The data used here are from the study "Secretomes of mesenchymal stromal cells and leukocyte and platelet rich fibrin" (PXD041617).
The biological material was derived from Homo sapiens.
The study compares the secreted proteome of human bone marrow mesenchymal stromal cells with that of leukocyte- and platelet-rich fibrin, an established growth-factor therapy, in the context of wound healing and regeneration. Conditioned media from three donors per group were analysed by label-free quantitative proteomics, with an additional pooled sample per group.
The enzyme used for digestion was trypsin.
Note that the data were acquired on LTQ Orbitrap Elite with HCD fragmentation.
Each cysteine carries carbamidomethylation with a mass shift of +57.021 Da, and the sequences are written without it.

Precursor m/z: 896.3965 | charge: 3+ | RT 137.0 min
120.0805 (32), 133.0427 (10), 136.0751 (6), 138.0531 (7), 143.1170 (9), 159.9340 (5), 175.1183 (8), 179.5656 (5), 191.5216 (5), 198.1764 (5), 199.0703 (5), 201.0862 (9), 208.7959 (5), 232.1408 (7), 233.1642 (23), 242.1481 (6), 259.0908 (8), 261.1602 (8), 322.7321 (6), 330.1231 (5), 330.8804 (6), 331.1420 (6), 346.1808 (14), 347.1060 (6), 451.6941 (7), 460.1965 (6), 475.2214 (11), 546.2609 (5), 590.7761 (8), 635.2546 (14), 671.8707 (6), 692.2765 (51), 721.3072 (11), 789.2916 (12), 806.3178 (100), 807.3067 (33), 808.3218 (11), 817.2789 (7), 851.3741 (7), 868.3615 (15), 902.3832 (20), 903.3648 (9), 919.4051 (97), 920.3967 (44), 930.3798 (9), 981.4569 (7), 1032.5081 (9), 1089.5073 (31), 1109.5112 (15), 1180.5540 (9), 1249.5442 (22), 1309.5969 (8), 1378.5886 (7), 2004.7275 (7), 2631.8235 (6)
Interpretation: FLN[Deamidated]SFEELQAEECGILNGCENGR
ID confidence: 90%
Modified residues: deamidation on N3; Chemical formula: C112H171N31O42S2; Mass error: +1.4 ppm; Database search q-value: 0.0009; From protein: Latent-transforming growth factor beta-binding protein 1 (LTBP1, Q14766); Location: 1613-1635; Taxon: Homo sapiens
Peak assignments: {"imm. F": 120.0805, "imm. C(cam)": 133.0427, "y1+": 175.1183, "int(AE)": 201.0862, "y2+": 232.1408, "a2+": 233.1642, "int(LQ)": 242.1481, "int(EE)": 259.0908, "b2+": 261.1602, "int(CGI)": 331.1420, "y3+": 346.1808, "y8-NH3++": 451.6941, "y4+": 475.2214, "y5+": 635.2546, "y6+": 692.2765, "b6-H2O+": 721.3072, "y7-NH3+": 789.2916, "y7+": 806.3178, "b7+": 868.3615, "y8-NH3+": 902.3832, "y8+": 919.4051, "b8+": 981.4569, "y10+": 1089.5073, "b9+": 1109.5112, "b10+": 1180.5540, "y11+": 1249.5442, "b11+": 1309.5969, "y12+": 1378.5886}